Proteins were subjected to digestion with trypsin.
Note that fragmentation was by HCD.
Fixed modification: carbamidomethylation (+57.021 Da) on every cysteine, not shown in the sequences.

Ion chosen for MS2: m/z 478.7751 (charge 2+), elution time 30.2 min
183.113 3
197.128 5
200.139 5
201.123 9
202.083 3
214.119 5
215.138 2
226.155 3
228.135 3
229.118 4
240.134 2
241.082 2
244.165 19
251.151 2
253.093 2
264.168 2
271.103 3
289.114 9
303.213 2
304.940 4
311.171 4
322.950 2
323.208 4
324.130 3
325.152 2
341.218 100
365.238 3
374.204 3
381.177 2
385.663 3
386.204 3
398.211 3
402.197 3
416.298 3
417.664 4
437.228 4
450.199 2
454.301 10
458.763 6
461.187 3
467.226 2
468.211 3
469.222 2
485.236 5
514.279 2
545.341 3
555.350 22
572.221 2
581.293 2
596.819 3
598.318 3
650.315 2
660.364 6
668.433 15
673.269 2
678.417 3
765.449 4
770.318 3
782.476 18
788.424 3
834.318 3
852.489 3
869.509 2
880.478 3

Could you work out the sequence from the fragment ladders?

The precursor has m/z 478.7751 and charge 2+, which gives a neutral mass of 955.536 Da.

The y ions, taken from the C-terminus, build up from water plus a proton (19.018):
y2 244.165: +225.147 = a gap consistent with K + P
y3 341.218: +97.053 = P
y4 454.301: +113.083 = L/I
y5 555.350: +101.049 = T
y6 668.433: +113.083 = L/I
y7 782.476: +114.043 = N
y8 869.509: +87.033 = S
From the final y ion to the full peptide (MH+): 87.03 = S

From a start of one proton (1.007), the b ions read from the N-terminal end:
b ion 289.114: +288.107 = a gap consistent with C(+57.02) + K, or C(+57.02) + Q
b ion 402.197: +113.083 = L/I

Together the steps give SSNLTLP[225.147], with each open stretch written as its mass. Read L as L or I.

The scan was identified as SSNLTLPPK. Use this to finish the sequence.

225.147: PK, 225.148 by calculation
Its calculated mass is 955.534 Da, and the precursor gives 955.536.

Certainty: 0.99
Peak identities:
- y3, 341.218
- y5, 555.350
- y2, 244.165
- y7, 782.476
- y6, 668.433
- y4, 454.301
- b3, 289.114
- internal NL-CO, 200.139
- internal LT-H2O, 197.128
- b5-H2O, 485.236
- y3-H2O, 323.208
- y7-NH3, 765.449
- b6-H2O, 598.318
- internal NL, 228.135
- b3-H2O, 271.103
- internal SN, 202.083
- y2-H2O, 226.155
- b4, 402.197
- a4, 374.204
- y8-NH3, 852.489
- internal LT, 215.138
- y8, 869.509